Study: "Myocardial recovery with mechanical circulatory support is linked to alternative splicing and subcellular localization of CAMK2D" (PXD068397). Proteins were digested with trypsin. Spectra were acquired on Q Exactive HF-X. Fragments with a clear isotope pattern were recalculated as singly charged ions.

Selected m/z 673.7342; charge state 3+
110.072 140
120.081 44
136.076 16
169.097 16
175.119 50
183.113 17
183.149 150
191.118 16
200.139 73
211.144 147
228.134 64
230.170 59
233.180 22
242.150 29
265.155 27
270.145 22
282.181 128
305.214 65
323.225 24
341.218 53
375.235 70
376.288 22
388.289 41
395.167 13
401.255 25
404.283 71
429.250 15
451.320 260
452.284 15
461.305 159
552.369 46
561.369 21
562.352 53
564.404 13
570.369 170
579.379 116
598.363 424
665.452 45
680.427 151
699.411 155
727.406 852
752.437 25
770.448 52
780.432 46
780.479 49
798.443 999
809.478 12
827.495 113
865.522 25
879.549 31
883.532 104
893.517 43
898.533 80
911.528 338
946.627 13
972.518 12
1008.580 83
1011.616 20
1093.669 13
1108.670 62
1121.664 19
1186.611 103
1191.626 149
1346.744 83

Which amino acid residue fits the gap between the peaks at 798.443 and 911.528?
The difference is 113.085, which corresponds to leucine or isoleucine (L/I), residue mass 113.084.

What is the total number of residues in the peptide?
Length: 13 residues.

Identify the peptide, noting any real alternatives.
[TMTpro]-VGHEALPLAFTQK[TMTpro]
How sure: 0.99

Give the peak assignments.
110.072 → H immonium
120.081 → F immonium
183.149 → internal LP-CO
211.144 → internal LP
282.181 → internal ALP
305.214 → tag ion
376.288 → a1
395.167 → internal GHEA
404.283 → b1
429.250 → internal PLAF
451.320 → y1
461.305 → b2
561.369 → y2-H2O
562.352 → y2-NH3
570.369 → a3
579.379 → y2
598.363 → b3
680.427 → y3
699.411 → a4
727.406 → b4
770.448 → a5
780.432 → b5-H2O
798.443 → b5
809.478 → y4-H2O
827.495 → y4
883.532 → a6
893.517 → b6-H2O
898.533 → y5
911.528 → b6
1008.580 → b7
1011.616 → y6
1093.669 → a8
1108.670 → y7
1121.664 → b8

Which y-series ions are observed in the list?
y1, y2, y3, y4, y5, y6 and y7.

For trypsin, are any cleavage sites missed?
No, none.

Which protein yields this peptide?
Immunoglobulin alpha-2 heavy chain (P0DOX2), residues 417 to 429 (other genes whose proteins hold it: 2).